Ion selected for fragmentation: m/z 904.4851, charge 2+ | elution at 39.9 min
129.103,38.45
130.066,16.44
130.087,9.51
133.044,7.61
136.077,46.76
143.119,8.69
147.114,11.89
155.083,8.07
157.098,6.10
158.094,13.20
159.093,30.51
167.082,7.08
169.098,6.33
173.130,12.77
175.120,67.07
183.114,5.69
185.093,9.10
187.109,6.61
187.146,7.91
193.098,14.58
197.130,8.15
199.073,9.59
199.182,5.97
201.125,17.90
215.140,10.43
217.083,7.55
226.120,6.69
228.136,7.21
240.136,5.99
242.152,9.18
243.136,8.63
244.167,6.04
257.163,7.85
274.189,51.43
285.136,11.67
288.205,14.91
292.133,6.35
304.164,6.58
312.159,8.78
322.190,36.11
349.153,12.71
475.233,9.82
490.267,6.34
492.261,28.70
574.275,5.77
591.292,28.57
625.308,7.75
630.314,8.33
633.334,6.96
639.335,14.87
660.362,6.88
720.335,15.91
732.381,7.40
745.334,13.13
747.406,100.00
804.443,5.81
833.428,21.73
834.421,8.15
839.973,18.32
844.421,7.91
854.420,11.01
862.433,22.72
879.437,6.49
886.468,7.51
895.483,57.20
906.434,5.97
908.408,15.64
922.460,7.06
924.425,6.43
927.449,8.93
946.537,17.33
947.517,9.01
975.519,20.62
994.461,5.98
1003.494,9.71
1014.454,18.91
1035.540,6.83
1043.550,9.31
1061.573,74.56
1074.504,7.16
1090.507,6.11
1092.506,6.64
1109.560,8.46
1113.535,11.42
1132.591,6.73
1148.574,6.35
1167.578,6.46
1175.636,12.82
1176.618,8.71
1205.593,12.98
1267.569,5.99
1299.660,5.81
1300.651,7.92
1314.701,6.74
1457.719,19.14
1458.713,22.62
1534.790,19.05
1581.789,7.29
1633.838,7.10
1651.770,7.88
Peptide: Q[+0.9840]SLFRTVLDSGISEVR
P(correct): 99%
Competing matches: -
Modified residues: deamidation on Q1 | Chemical formula: C78H130N22O27 | Monoisotopic mass: 1806.9476 Da | Precursor mass error: +4.5 ppm | Explained intensity: 41% | Bond coverage: 10 of 15 | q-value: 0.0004 | Species: Homo sapiens | Order taken from the database: L3-R5, T6-V7, G11-I12, S13-E14
Interpreted peaks: 175.120 is y1+, 274.189 is y2+, 490.267 is y4+, 660.362 is y6+, 747.406 is y7+, 862.433 is y8+, 975.519 is y9+, 1175.636 is y11+, 839.973 is y15++, 217.083 is b2+, 633.334 is b5+, 946.537 is b8+, 1061.573 is b9+, 1534.790 is b14+, 1633.838 is b15+, 158.094 is y1-NH3+, 257.163 is y2-NH3+, 844.421 is y8-H2O+, 1314.701 is y12-NH3+, 199.073 is b2-H2O+, 312.159 is b3-H2O+, 1043.550 is b9-H2O+, 895.483 is precursor-H2O++, 173.130 is int(SL-CO), 183.114 is int(SL-H2O), 201.125 is int(SL)

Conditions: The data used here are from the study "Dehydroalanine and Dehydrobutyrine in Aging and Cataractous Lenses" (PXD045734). The sample was obtained from Homo sapiens. Conditions of this sample: material: lens fiber cells; extract: urea-insoluble fraction. Protease used: trypsin. The instrument in this experiment was Q Exactive; ions were fragmented by HCD.